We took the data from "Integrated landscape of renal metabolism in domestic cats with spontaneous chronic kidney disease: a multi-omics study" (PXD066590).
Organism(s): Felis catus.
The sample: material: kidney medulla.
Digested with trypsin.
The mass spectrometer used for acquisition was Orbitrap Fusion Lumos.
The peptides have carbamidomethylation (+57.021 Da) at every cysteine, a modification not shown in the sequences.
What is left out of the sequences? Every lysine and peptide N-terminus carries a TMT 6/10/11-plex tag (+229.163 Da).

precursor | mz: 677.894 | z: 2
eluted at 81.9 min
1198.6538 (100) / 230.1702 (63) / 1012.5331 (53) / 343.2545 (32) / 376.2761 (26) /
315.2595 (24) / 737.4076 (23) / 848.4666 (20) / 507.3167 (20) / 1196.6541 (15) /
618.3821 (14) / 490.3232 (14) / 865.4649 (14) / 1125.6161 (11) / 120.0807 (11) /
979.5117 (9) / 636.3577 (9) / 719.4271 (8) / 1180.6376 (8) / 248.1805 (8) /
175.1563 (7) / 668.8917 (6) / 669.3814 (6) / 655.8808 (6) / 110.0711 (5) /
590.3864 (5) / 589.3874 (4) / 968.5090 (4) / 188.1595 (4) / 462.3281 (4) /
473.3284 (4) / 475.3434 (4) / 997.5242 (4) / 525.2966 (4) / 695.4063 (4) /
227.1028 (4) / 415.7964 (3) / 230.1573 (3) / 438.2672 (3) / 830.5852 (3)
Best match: IFQTEMK, secure, 99%
Molecular formula: C56[13C]8H105N11[15N]2O16S
Calculated monoisotopic mass: 1353.7732 Da
Share of listed intensity explained: 64%
Backbone bonds with an ion: 6 of 6
Protein: Sulfotransferase (LOC101091113, A0ABI7XJ22)
Species: Felis catus
Precursor neutral mass: 1353.773 Da
Fragment ions:
1198.6538 (100) <unknown> / 230.1702 (63) <cleaved tag> / 1012.5331 (53) <y6> / 343.2545 (32) <b1> / 376.2761 (26) <y1> /
315.2595 (24) <a1> / 737.4076 (23) <y4> / 848.4666 (20) <b5> / 507.3167 (20) <y2> / 1196.6541 (15) <unknown> /
618.3821 (14) <b3> / 490.3232 (14) <b2> / 865.4649 (14) <y5> / 1125.6161 (11) <unknown> / 120.0807 (11) <imm(F)> /
979.5117 (9) <b6> / 636.3577 (9) <y3> / 719.4271 (8) <b4> / 1180.6376 (8) <unknown> / 248.1805 (8) <unknown> /
175.1563 (7) <unknown> / 668.8917 (6) <parent-18(2+)> / 669.3814 (6) <parent-17(2+)> / 655.8808 (6) <unknown> / 110.0711 (5) <unknown> /
590.3864 (5) <a3> / 589.3874 (4) <unknown> / 968.5090 (4) <unknown> / 188.1595 (4) <unknown> / 462.3281 (4) <a2> /
473.3284 (4) <unknown> / 475.3434 (4) <unknown> / 997.5242 (4) <unknown> / 525.2966 (4) <unknown> / 695.4063 (4) <unknown> /
227.1028 (4) <unknown> / 415.7964 (3) <unknown> / 230.1573 (3) <unknown> / 438.2672 (3) <unknown> / 830.5852 (3) <unknown>